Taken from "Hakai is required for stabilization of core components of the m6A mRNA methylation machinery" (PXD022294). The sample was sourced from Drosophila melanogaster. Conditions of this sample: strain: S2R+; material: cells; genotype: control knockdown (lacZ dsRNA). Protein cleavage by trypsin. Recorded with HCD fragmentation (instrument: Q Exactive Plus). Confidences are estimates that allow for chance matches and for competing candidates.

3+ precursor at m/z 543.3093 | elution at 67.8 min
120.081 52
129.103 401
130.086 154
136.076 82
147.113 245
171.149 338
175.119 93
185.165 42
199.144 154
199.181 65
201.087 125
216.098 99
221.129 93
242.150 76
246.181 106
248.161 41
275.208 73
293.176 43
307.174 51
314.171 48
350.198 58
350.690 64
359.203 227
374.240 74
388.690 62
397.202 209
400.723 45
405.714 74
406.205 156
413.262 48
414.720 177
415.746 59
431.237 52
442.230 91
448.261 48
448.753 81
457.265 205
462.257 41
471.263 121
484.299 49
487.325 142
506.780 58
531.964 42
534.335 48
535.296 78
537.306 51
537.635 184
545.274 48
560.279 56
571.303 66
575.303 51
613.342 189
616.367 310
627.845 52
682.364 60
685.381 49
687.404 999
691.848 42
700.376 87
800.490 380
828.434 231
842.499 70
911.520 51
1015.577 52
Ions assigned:
ion	m/z
y1	147.113
y2	246.181
y3	374.240
y4	487.325
y5	616.367
y6	687.404
y7	800.490
y9	1015.577
b3	413.262
b4	484.299
b5	613.342
b5²⁺	307.174
b6	700.376
b6²⁺	350.690
b7	828.434
b7²⁺	414.720
b8²⁺	471.263
b9²⁺	506.780
b10²⁺	571.303
b11²⁺	627.845
y1-H2O	129.103
y1-NH3	130.086
y8-NH3	911.520
b6-H2O	682.364
b7-H2O²⁺	405.714
b7-NH3²⁺	406.205
b8-H2O²⁺	462.257
parent-H2O³⁺	537.306
parent-NH3³⁺	537.635
internal AE	201.087
internal SQ	216.098
internal QI	242.150
internal IAE	314.171
internal QIAE	442.230
Top hit: RKQAESQIAELQVK (0.99)
Mods: none; Elemental formula: C69H122N22O23; Calculated mass: 1626.9053 Da; Precursor error: +0.5 ppm; Observed mass: 1626.906 Da; Order not shown by the fragments: R1-Q3